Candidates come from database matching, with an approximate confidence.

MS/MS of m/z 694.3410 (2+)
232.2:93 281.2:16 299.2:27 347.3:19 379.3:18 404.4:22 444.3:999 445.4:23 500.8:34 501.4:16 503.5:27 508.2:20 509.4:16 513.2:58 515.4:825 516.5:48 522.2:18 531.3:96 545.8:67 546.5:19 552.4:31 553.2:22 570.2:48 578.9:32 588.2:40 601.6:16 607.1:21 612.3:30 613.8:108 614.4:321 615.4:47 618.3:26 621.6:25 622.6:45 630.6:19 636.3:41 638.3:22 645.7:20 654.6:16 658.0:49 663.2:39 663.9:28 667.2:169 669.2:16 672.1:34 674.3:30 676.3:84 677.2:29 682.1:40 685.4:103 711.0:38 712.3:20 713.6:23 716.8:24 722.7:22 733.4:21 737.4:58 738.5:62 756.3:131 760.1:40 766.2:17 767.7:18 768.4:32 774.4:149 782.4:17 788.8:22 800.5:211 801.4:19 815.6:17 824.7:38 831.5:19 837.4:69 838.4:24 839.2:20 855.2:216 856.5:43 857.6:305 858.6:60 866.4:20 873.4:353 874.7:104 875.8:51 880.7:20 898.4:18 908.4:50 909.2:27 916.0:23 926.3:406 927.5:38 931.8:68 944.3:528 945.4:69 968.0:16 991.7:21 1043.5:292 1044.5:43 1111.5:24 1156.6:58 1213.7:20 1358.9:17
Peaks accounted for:
m/z 444.3: y4
m/z 515.4: y5 +A
m/z 614.4: y6 +V
m/z 800.5: y7 +W
m/z 857.6: y8 +G
m/z 1043.5: y9 +W
m/z 531.3: b5
m/z 774.4: b7 +GW
m/z 873.4: b8 +V
m/z 944.3: b9 +A
m/z 1213.7: b12 +PDG
m/z 513.2: b5-H2O
m/z 756.3: b7-H2O
m/z 855.2: b8-H2O
m/z 232.2: y2 or b3
m/z 685.4: prec-H2O 2+
m/z 445.4: y4 M+1
m/z 516.5: y5 M+1
m/z 615.4: y6 M+1
m/z 801.4: y7 M+1
m/z 858.6: y8 M+1
m/z 945.4: b9 M+1
m/z 1044.5: y9 M+1
Leading candidate: GSSIWGWVAPDGR (99%)
Explained intensity: 63% | Backbone bonds with an ion: 7 of 12 | Order not fixed by the main ion series: G1-I4, P10-G12

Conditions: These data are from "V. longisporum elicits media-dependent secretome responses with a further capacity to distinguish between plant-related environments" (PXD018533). The biological material was derived from Verticillium longisporum. Recorded for this sample: strain: Vl43; material: culture supernatant (exoproteome); medium: simulated xylem medium; time: 4 days in test medium after 4 days pre-culture. The protease used was trypsin. The instrument was LTQ Orbitrap Velos, and the fragmentation method was CID. MS2 resolution: low (0.5 m/z tolerance).